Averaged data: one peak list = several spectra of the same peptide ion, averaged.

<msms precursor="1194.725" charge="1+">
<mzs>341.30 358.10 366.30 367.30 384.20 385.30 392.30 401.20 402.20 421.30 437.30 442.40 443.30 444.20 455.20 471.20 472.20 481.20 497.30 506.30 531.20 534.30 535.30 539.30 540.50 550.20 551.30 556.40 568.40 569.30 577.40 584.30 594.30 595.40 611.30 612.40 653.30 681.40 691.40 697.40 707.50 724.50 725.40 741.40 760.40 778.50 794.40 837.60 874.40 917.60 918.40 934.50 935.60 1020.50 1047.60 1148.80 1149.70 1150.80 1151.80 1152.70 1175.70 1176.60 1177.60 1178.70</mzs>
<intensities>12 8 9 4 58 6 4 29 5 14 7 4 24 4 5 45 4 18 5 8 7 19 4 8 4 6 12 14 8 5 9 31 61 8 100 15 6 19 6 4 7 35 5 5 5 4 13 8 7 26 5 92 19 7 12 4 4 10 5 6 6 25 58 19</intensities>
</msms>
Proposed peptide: FIPLIPIPER 99%
Modified residues: none
Protein: Contactin-1 (Cntn1, Q63198)
Position in protein: 226-235
Protein's organism: Rattus norvegicus
Stretches of unproven order: P8-R10
Peak assignments:
ion	m/z
y3-NH3	384.20
y3-NH3 13C	385.30
y3	401.20
y3 13C	402.20
b4	471.20
b4 13C	472.20
a5	556.40
b5	584.30
y5-NH3	594.30
y5-NH3 13C	595.40
y5	611.30
y5 13C	612.40
b6	681.40
y6	724.50
y6 13C	725.40
b7	794.40
y7	837.60
y8	934.50
y8 13C	935.60
y9	1047.60
precursor-H2O	1176.60
precursor-NH3	1177.60

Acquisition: The material is from Rattus norvegicus. For these spectra the fragmentation method was CID. Fragment tolerance: 0.5 m/z.